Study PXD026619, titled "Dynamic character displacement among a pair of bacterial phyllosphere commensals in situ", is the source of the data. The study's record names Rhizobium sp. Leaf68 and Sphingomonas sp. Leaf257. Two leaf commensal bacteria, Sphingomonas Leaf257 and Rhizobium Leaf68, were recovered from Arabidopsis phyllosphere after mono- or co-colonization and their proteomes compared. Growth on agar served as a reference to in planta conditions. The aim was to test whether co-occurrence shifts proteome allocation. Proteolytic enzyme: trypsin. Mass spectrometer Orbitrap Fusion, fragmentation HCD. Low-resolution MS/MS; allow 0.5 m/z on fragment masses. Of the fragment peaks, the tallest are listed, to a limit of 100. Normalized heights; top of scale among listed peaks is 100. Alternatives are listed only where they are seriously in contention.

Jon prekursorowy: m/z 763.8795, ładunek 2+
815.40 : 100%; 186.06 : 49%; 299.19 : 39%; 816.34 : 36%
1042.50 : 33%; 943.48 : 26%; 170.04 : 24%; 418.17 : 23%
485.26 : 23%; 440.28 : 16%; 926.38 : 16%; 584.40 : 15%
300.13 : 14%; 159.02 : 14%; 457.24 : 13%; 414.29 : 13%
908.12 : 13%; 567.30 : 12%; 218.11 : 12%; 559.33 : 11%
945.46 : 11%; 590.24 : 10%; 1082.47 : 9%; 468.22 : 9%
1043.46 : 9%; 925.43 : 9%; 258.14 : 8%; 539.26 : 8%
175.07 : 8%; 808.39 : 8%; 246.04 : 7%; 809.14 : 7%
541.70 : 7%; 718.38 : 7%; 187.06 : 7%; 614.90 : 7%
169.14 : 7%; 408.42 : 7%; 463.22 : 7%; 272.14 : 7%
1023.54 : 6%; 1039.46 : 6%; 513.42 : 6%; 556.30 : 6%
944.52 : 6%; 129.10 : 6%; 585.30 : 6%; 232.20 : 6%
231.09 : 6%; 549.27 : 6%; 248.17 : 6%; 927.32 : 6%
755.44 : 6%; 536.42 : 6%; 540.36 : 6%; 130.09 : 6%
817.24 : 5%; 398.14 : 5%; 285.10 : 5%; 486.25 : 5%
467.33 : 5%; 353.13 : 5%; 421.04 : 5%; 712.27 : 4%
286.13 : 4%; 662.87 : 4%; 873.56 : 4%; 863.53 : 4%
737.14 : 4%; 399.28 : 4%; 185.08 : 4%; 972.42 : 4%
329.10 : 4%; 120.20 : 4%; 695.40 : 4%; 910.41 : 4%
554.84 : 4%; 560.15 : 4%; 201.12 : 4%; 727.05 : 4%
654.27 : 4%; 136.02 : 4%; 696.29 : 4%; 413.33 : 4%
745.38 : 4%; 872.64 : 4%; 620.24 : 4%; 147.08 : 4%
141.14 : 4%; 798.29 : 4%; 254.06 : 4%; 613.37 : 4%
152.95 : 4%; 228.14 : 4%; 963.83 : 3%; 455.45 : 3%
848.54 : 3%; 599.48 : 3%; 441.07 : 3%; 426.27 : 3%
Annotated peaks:
y1 +R 175.07
y2 +G 232.20
y3 +W 418.17
y5 +GD 590.24
y6 +Q 718.38
y7 +P 815.40
y8 +Q 943.48
y9 +V 1042.50
b2 +AN 186.06
b3 +L 299.19
b4 +W 485.26
b5 +V 584.40
y8-18 925.43
y8-17 926.38
b2-17 169.14
b4-18 467.33
b4-17 468.22
b5-17 567.30
b6-17 695.40
a4 457.24
a5 556.30
W immonium 159.02
b4+i 486.25
b5+i 585.30
y7+i 816.34
y8-17+i 927.32
y8+i 944.52
y9+i 1043.46
Ranking:
1) ANLWVQPQGDWGR	confident, 99%
Modifications: none | Elemental formula: C69H99N21O19 | Precursor error: +1.2 ppm | Explained intensity: 54% | Order taken from the database: A1-N2, G9-D10